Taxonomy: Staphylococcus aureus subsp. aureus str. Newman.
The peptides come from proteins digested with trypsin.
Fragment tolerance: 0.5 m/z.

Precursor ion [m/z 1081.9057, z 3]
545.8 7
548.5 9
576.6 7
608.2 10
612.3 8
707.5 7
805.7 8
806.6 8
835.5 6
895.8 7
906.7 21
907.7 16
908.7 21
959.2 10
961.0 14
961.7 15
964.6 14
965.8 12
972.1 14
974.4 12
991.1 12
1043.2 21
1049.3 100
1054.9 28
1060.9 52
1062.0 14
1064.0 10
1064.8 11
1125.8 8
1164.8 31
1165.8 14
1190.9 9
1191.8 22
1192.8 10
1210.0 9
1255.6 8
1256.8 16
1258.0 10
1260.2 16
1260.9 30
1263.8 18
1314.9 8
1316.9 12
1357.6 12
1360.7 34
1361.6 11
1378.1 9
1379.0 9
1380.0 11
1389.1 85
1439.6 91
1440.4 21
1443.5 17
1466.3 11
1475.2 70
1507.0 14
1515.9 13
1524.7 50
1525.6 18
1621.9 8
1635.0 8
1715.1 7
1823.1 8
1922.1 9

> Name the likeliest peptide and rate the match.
{"VPVATGSLTELTVVLEKQDVTVEQVNEAM(ox)K": "very high"}

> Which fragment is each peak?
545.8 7 ?
548.5 9 ?
576.6 7 ?
608.2 10 y5
612.3 8 b7
707.5 7 ?
805.7 8 b16^2
806.6 8 ?
835.5 6 y7
895.8 7 ?
906.7 21 ?
907.7 16 ?
908.7 21 ?
959.2 10 ?
961.0 14 ?
961.7 15 ?
964.6 14 y8
965.8 12 ?
972.1 14 ?
974.4 12 ?
991.1 12 b19^2
1043.2 21 ?
1049.3 100 y29^3
1054.9 28 ?
1060.9 52 ?
1062.0 14 ?
1064.0 10 ?
1064.8 11 ?
1125.8 8 ?
1164.8 31 y10
1165.8 14 y10 13C
1190.9 9 ?
1191.8 22 ?
1192.8 10 ?
1210.0 9 y21^2
1255.6 8 ?
1256.8 16 ?
1258.0 10 ?
1260.2 16 y22^2 or b24-H2O^2
1260.9 30 ?
1263.8 18 y11
1314.9 8 ?
1316.9 12 y23^2
1357.6 12 ?
1360.7 34 y24^2
1361.6 11 ?
1378.1 9 ?
1379.0 9 ?
1380.0 11 ?
1389.1 85 y25^2
1439.6 91 y26^2
1440.4 21 ?
1443.5 17 ?
1466.3 11 ?
1475.2 70 y27^2
1507.0 14 ?
1515.9 13 ?
1524.7 50 y28^2
1525.6 18 ?
1621.9 8 ?
1635.0 8 y14
1715.1 7 ?
1823.1 8 ?
1922.1 9 ?

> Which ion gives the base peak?
m/z: 1049.3 | Ion: y29^3 | Description: the last 29 residues (PVATGSLTELTVVLEKQDVTVEQVNEAMK), charge 3+